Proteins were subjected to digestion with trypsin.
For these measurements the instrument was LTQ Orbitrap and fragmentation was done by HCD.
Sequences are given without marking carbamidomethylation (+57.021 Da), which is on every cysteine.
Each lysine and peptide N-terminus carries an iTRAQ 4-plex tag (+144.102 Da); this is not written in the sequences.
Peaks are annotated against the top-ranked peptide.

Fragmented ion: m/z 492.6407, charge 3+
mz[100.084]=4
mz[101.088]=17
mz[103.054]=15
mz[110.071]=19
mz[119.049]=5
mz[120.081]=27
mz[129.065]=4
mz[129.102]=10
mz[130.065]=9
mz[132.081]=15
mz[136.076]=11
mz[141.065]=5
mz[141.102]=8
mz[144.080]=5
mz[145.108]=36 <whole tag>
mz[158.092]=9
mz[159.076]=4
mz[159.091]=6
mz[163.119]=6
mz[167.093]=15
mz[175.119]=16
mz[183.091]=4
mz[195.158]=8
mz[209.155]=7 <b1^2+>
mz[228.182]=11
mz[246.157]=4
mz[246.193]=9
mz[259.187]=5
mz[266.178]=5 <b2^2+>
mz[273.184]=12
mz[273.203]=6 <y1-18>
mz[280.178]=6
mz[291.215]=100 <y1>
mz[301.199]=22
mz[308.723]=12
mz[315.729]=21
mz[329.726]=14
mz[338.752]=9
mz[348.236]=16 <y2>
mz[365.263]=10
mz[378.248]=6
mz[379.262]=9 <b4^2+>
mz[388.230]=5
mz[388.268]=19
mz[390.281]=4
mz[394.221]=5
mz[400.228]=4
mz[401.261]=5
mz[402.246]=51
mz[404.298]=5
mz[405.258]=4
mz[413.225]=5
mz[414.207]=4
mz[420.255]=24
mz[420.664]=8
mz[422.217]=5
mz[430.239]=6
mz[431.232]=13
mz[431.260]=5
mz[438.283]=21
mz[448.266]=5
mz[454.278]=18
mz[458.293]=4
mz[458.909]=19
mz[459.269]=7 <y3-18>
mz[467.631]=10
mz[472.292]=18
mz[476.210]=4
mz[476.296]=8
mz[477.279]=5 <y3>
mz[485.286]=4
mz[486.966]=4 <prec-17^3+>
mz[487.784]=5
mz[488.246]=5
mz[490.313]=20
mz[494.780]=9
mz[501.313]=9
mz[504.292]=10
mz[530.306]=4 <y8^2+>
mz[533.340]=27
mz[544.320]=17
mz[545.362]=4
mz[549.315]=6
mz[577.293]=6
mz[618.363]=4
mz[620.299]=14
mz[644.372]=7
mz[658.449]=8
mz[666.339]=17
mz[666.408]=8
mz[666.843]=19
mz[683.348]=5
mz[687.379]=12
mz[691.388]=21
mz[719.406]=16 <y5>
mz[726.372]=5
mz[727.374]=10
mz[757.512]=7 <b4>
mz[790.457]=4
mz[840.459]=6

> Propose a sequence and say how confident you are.
KNIILEEGK
Confidence in the match: 0.99
Other contenders: -

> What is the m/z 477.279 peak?
The signal at m/z 477.279 is annotated y3: the last 3 residues (EGK), charge 1+.

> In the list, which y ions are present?
y1, y2, y3, y5 and y8.

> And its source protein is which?
Cofilin-1 (CFL1, P23528), residues 45 to 53.

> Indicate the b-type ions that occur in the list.
b1, b2 and b4.